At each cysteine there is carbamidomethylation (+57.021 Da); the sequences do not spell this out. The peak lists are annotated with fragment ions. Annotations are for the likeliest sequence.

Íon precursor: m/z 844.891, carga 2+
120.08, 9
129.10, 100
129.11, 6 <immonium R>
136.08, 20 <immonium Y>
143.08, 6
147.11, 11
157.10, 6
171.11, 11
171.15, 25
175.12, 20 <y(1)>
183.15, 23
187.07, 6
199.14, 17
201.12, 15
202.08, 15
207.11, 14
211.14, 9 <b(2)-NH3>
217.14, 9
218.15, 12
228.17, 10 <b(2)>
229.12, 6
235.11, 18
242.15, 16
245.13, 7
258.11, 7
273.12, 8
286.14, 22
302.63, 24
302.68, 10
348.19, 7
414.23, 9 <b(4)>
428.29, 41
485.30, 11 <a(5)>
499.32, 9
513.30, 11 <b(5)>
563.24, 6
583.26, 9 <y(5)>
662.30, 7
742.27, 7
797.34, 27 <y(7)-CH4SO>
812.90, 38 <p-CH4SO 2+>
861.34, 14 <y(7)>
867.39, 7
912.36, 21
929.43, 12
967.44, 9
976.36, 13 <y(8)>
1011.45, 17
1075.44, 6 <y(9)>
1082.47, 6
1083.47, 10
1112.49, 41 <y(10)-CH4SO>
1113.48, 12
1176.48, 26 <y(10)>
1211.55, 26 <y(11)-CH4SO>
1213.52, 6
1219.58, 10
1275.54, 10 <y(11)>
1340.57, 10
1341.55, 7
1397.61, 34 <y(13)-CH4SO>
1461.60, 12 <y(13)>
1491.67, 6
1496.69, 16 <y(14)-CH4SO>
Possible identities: {"KVGEVTVDMM(+15.99)YGGMR": 0.55, "KVGEVTVDM(+15.99)MYGGMR": 0.40}
The fragments leave the site open.
From protein: Citrate synthase (EmuJ_001028500, A0A068YK77); Protein positions: 60-74

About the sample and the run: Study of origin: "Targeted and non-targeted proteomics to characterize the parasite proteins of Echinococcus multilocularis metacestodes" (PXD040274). Sample species: Echinococcus multilocularis. Recorded for this sample: material: metacestode vesicle tissue; method: nanoLC C18, Q Exactive, data-dependent label-free. Digested with trypsin. Fragmented by HCD.